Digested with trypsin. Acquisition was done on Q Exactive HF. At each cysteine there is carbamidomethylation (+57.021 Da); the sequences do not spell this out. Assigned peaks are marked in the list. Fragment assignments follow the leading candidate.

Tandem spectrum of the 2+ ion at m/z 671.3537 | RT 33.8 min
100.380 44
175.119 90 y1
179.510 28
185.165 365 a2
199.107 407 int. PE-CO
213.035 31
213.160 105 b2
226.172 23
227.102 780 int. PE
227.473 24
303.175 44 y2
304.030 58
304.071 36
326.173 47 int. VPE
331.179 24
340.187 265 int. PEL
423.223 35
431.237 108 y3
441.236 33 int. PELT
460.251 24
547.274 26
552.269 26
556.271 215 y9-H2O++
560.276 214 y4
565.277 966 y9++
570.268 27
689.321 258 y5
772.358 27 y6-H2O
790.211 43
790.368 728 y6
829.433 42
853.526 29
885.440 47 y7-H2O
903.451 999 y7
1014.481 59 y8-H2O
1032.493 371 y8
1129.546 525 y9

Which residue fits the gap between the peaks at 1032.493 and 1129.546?
Taking the difference yields 97.053, in agreement with proline (P), residue mass 97.053.

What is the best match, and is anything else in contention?
LVPELTEEQQR - near certain, 99%

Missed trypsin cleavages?
There are none.

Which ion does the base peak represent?
Peak m/z 903.451 -> y7: the last 7 residues (LTEEQQR), charge 1+.

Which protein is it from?
Dense granule protein 7 (GRA7, O00933), residues 160 to 170.